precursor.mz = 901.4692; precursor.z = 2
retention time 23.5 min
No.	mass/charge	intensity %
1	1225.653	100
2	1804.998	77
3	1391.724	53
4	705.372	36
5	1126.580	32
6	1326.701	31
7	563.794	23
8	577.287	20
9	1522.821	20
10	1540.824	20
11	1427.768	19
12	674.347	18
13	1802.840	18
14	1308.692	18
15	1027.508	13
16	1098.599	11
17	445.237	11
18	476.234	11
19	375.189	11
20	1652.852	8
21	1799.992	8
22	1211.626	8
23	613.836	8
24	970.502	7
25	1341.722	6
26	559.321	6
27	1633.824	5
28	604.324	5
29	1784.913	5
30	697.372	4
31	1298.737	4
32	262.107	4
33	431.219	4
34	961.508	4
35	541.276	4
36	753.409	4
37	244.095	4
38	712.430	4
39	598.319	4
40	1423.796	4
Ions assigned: 262.107 (y(2) +EN); 375.189 (y(3) +L); 476.234 (y(4) +T); 577.287 (y(5) +T); 431.219 (b(4)); 674.347 (b(6) +SR); 970.502 (b(9) +PAQ); 1027.508 (b(10) +G); 1126.580 (b(11) +V); 563.794 (b(11)²⁺); 1225.653 (b(12) +V); 1326.701 (b(13) +T); 1427.768 (b(14) +T); 1540.824 (b(15) +L); 244.095 (y(2)-H2O); 604.324 (b(12)-H2O²⁺); 1308.692 (b(13)-H2O); 705.372 (b(14)-H2O²⁺); 1522.821 (b(15)-H2O); 1652.852 (b(16)-NH3)
Peptide candidates:
1) DTLTSRPAQGVVTTLEN	near certain
Chemical formula: C75H128N22O29
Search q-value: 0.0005
Species: Homo sapiens
Termini: one end was not made by the enzyme
Order not shown by the fragments: D1-T4, S5-R6, P7-Q9, E16-N17

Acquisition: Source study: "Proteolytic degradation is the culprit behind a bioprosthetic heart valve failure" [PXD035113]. Source organism: Homo sapiens. The study asks which factors drive structural valve deterioration of bioprosthetic heart valves fixed with ethylene glycol diglycidyl ether (EGDE) instead of glutaraldehyde. Proteomes of EGDE-treated bioprosthetic valves explanted because of structural valve deterioration were compared with native aortic valves excised for calcific aortic valve disease. Peptides were generated by digestion with trypsin. Measurements were performed with maXis as the instrument.